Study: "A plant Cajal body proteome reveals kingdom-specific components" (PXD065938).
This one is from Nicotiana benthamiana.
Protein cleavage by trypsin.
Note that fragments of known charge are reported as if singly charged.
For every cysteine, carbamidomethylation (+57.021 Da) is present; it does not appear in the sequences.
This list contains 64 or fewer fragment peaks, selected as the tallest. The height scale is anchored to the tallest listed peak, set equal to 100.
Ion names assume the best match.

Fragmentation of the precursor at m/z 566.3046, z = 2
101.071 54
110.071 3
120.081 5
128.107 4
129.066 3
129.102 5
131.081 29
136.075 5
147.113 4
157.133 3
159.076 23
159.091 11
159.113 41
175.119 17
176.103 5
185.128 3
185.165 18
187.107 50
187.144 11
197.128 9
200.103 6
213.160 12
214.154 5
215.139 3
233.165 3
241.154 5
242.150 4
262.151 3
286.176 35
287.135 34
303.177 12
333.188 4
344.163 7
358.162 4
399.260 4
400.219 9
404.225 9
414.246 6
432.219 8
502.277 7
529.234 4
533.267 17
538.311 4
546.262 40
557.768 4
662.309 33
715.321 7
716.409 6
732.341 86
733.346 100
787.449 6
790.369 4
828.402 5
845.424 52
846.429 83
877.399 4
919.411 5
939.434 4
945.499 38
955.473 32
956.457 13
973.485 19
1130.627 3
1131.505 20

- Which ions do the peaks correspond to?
  * 175.12 = y1
* 262.15 = y2
* 333.19 = y3
* 404.23 = y4
* 533.27 = y5
* 662.31 = y6
* 733.35 = y7
* 846.43 = y8
* 945.50 = y9
* 187.11 = b2
* 286.18 = b3
* 399.26 = b4
* 159.11 = a2
* 131.08 = AS-CO internal
* 157.13 = LA-CO internal
* 159.08 = AS internal
* 185.13 = LA internal
* 185.17 = VL-CO internal
* 213.16 = VL internal

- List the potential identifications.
  SVVLAEEAASR
Confidence: confident

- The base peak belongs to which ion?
  The peak at m/z 733.346 is y7: the last 7 residues (AEEAASR), charge 1+.

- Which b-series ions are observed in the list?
  b2, b3 and b4.

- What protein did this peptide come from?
  Nuclear cap-binding protein subunit 1 (LOC104220669, A0A1U7VU43, Nicotiana sylvestris), residues 657 to 667; it is shared, with other genes numbering 2.